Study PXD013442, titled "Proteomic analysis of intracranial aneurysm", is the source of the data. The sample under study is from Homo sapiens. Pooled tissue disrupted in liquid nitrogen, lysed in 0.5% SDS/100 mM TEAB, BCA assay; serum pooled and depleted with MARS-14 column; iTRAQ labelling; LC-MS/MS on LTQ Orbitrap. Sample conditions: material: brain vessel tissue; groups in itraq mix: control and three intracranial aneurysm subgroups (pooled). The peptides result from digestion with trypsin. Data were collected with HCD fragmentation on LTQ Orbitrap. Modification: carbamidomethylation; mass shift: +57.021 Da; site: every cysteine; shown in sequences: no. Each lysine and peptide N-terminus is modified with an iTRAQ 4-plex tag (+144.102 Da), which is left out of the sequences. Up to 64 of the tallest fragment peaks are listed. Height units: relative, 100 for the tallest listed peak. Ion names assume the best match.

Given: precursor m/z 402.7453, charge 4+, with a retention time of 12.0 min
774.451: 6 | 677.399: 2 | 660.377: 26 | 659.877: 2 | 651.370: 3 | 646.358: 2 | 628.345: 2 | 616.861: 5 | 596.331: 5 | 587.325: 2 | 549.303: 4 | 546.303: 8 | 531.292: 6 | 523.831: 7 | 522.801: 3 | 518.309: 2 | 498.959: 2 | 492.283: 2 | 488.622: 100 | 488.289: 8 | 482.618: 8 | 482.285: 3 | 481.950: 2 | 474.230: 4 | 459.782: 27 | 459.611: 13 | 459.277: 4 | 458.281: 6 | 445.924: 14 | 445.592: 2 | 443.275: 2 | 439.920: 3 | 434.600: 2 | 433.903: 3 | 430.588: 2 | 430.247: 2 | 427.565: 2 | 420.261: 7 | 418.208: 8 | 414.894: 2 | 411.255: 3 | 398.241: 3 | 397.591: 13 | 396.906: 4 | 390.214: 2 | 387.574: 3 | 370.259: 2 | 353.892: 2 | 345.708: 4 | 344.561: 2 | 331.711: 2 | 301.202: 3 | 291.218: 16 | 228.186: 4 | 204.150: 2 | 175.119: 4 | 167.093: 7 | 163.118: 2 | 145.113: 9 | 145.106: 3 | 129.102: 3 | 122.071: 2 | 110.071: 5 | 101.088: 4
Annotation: a1+ at 204.150; y1+ at 291.218; b4++ at 345.708; b6+++ at 353.892; a3+ at 390.214; b7+++ at 396.906; y6+++ at 397.591; precursor-H2O++++ at 398.241; y4++ at 411.255; b3+ at 418.208; y2+ at 420.261; b8+++ at 439.920; y8+++ at 459.611; y5++ at 459.782; y3-H2O+ at 531.292; y3+ at 549.303; int PKEE at 628.345
Possible peptides:
1. SGEKPKEEK | 90%
Mods: only the fixed ones
Formula: C59[13C]12H122N16[15N]4O21
Calculated mass: 1606.9377 Da
Mass error: +8.9 ppm
Bond coverage: 7 of 8
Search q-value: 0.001
Protein: Leiomodin-1 (LMOD1, P29536)
Position in protein: 145-153
Observed mass: 1606.952 Da